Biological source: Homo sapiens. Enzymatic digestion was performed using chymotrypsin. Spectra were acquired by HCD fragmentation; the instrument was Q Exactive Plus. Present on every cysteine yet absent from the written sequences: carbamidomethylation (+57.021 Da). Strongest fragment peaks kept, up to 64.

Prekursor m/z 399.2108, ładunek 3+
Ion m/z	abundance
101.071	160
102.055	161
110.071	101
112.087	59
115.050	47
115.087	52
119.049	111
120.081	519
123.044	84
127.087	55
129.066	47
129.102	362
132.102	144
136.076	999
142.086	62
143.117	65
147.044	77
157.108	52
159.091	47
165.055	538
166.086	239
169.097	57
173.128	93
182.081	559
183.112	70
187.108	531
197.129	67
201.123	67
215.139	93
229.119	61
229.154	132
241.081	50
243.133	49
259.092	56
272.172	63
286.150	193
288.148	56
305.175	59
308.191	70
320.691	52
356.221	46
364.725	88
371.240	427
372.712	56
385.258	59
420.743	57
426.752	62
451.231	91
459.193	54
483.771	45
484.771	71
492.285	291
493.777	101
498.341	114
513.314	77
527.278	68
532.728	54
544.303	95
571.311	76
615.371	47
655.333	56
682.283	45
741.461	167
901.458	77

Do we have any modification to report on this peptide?
None to report.

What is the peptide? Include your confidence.
1. RMKQVEELY [very strong, 99%]

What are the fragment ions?
- 182.081: y1+
- 288.148: b2+
- 544.303: b4+
- 901.458: b7+
- 451.231: b7++
- 527.278: b4-NH3+
- 101.071: immonium Q
- 102.055: immonium E
- 112.087: immonium R-NH3
- 136.076: immonium Y

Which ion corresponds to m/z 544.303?
That peak, m/z 544.303, is b4+: the first 4 residues (RMKQ), charge 1+.

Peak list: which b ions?
b2, b4 and b7.

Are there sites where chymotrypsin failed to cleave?
Yes, 1; the enzyme did not cut after L8.